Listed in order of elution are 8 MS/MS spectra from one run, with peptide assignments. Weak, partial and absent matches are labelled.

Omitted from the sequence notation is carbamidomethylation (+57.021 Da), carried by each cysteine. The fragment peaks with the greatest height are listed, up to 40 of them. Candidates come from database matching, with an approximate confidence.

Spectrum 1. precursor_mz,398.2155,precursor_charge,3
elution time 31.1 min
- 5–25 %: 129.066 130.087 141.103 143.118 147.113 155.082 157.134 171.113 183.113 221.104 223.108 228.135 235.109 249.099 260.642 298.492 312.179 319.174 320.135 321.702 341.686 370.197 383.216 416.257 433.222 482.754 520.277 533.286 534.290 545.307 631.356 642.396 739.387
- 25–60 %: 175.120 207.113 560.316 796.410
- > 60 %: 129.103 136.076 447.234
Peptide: GAVAPGGHEGALR picked at isotope +1 (confidence 0.99)
Calculated monoisotopic mass: 1190.6156 Da | Bond coverage: 8 of 12
What each peak is: y1 175.120, y5 545.307, y6 2+ 341.686, y7 739.387, y7 2+ 370.197, y8 796.410, y9 2+ 447.234, y10 2+ 482.754, b2 129.066, b3 228.135

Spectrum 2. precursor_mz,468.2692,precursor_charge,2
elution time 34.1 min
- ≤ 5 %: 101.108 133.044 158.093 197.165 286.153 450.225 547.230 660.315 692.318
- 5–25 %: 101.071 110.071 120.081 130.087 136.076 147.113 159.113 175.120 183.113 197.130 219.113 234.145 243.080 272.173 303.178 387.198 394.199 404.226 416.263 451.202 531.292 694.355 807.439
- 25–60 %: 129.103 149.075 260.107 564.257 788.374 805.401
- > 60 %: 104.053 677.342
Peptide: KLYN[+0.9840]QIR (confidence 0.95)
Calculated monoisotopic mass: 934.5236 Da | Bond coverage: 5 of 6 | Protein: Peptidoglycan recognition protein (Q9XTN0) | Taxon: Bombyx mori
What each peak is: y1 175.120, y3 416.263, y4 531.292, y5 694.355, y6 807.439, y6 2+ 404.226, y1-NH3 158.093, a1 101.108, imm. Q 101.071, imm. Y 136.076

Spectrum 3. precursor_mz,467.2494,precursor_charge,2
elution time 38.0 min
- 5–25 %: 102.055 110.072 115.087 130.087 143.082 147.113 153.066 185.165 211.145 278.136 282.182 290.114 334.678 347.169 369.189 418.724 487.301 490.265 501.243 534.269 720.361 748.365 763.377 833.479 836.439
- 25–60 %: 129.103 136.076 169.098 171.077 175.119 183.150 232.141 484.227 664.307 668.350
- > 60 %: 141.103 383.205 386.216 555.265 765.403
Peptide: PAPLAHDGR (confidence 0.99)
Calculated monoisotopic mass: 932.4828 Da | Bond coverage: 8 of 8 | Protein: Putative cuticle protein (BmorCPH30, C0H6I7) | Taxon: Bombyx mori | Specificity: one end was not made by the enzyme
What each peak is: y1 175.119, y2 232.141, y3 347.169, y4 484.227, y5 555.265, y5 2+ 278.136, y6 668.350, y6 2+ 334.678, y7 765.403, y7 2+ 383.205, y8 836.439, y8 2+ 418.724, b2 169.098, a2 141.103, int(PL-CO) 183.150, int(PL) 211.145, int(APL) 282.182, int(PLAHD) 534.269, imm. H 110.072

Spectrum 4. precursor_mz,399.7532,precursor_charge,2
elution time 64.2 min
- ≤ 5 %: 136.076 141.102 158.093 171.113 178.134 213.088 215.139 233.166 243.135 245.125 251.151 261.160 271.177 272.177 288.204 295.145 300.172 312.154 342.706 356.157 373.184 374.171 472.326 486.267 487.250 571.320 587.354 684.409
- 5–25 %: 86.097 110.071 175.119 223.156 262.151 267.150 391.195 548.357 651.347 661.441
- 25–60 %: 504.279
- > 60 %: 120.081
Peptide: LDPALIR picked at isotope +1 (confidence 0.30); alternatively IPDIIAR picked at isotope +1 (confidence 0.20); alternatively LDPLALR picked at isotope +1 (confidence 0.20)
What each peak is, taking the likeliest candidate: y1 175.119, y2 288.204, y4 472.326, y6 684.409, y6 2+ 342.706, y1-NH3 158.093, y2-NH3 271.177, imm. L/I 86.097

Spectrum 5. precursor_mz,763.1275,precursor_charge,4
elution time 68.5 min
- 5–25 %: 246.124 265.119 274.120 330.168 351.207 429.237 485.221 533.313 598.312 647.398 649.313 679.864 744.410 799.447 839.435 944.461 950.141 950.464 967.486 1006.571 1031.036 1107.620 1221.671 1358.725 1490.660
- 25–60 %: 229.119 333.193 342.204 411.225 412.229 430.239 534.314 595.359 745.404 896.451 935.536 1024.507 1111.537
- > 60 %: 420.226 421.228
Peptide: TVEYTADAHN[+0.9840]GFNAVVHNTAPTAAPTHIK picked at isotope +1 (confidence 0.75); alternatively TVEYTADAHNGFN[+0.9840]AVVHNTAPTAAPTHIK picked at isotope +1 (confidence 0.15)
What each peak is, taking the likeliest candidate: y5 595.359, y9 935.536, y10 1006.571, y11 1107.620, y12 1221.671, y13 1358.725, y13 2+ 679.864, y20 2+ 1031.036, b3 330.168

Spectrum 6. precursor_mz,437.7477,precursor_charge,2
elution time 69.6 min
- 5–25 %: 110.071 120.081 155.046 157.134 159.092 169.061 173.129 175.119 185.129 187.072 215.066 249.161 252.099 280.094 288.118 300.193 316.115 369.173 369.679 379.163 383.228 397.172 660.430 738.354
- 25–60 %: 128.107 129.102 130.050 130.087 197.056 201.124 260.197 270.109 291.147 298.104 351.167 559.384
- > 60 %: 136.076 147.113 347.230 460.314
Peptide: [+42.0106]-DGTVISLK (confidence 0.85)
Calculated monoisotopic mass: 873.4807 Da | Bond coverage: 6 of 7
What each peak is: y1 147.113, y2 260.197, y3 347.230, y4 460.314, y5 559.384, y6 660.430, b2 215.066, b3 316.115, y1-H2O 129.102, y1-NH3 130.087, b2-H2O 197.056, b3-H2O 298.104, b4-H2O 397.172, a1 130.050, a2 187.072, a3 288.118, int(TV-CO) 173.129, int(TV) 201.124, int(VIS) 300.193

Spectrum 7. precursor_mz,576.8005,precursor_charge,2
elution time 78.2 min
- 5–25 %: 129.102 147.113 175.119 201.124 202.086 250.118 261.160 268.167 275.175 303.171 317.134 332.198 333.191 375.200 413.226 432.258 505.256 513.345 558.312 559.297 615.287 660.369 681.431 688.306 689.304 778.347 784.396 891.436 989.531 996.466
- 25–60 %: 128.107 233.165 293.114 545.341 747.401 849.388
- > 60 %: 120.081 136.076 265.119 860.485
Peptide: YELSDIVSAR (confidence 0.99)
Calculated monoisotopic mass: 1151.5823 Da | Bond coverage: 8 of 9 | Protein: Selenoprotein M (A0A8R2G9G1) | Taxon: Bombyx mori | Specificity: one end was not made by the enzyme
What each peak is: y1 175.119, y3 333.191, y4 432.258, y5 545.341, y6 660.369, y7 747.401, y8 860.485, y9 989.531, b2 293.114, a2 265.119, int(LS) 201.124, imm. Y 136.076

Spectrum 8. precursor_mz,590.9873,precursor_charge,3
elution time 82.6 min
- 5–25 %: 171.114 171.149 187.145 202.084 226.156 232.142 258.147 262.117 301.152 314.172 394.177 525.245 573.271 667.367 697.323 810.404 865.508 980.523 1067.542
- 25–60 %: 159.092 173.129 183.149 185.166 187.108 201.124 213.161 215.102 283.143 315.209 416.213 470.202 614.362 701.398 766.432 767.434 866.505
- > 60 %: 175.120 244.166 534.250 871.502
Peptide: not identified

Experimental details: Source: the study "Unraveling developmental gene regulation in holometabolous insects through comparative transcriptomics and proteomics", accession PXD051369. The sample material stems from Bombyx mori. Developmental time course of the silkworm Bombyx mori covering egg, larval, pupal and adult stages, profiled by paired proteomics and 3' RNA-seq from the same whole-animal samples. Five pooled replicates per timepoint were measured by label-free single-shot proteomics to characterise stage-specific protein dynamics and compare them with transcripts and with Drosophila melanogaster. Sample conditions: material: whole animal; time: pupa, day 3 post-pupation; stage: pupa. The digestion used trypsin. Acquisition: HCD on Orbitrap Exploris 480.